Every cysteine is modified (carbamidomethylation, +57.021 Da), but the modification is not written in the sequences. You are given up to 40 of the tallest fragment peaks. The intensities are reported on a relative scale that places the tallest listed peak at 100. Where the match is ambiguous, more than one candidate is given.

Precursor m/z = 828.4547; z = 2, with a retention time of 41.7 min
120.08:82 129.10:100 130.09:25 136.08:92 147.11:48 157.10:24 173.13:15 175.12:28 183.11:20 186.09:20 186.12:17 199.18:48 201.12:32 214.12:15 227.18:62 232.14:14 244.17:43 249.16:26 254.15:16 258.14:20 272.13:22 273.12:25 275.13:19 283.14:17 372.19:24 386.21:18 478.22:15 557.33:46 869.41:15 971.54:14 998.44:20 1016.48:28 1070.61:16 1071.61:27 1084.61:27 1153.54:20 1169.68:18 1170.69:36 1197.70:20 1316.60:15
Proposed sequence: GGMNVILEVSVPDVVK (confidence 0.90)
Modified residues: none; Intensity explained: 24%; Bonds covered: 5 of 15
Interpreted peaks: y1 147.11; y5 557.33; y9 971.54; y10 1084.61; y11 1197.70; y1-H2O 129.10; y1-NH3 130.09

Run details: The protease used was trypsin. The instrument was Q Exactive HF, and the fragmentation method was HCD.